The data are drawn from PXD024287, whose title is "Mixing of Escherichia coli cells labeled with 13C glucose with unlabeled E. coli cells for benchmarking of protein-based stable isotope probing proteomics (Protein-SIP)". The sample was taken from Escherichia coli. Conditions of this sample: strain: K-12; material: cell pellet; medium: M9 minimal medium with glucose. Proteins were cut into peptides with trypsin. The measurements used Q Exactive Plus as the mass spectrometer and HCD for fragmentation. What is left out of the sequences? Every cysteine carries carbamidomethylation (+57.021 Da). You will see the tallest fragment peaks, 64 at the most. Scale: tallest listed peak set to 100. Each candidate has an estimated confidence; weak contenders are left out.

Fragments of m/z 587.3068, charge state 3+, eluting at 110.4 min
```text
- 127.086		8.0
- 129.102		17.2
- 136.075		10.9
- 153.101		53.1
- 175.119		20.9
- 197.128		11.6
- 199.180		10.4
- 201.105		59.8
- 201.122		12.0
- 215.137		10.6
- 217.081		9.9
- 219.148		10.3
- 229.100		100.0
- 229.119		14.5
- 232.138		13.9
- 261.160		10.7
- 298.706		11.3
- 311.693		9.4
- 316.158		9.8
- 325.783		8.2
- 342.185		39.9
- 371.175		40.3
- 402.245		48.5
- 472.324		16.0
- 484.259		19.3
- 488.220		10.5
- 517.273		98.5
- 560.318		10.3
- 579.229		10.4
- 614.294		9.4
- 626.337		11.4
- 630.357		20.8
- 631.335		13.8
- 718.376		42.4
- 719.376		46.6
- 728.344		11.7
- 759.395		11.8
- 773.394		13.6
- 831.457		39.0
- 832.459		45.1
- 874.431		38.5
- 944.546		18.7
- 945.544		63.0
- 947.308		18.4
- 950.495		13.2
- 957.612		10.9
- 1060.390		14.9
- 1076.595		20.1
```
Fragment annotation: y1 = 175.12, y2 = 232.14, y4 = 402.25, y5 = 517.27, y6 = 630.36, y7 = 759.40, y8 = 874.43, b6 = 626.34, b7 = 773.39, internal PCI = 371.18, internal PCII = 484.26
Sequence: AAPCIIFIDEIDAVGR (prob. 99%)
Modifications: only the fixed ones
Explained intensity: 29%
Bond coverage: 9 of 15
From protein: ATP-dependent zinc metalloprotease FtsH (ftsH, Q8X9L0)
Residues: 243-258
Species: Escherichia coli
Order taken from the database: A1-I6, A13-V14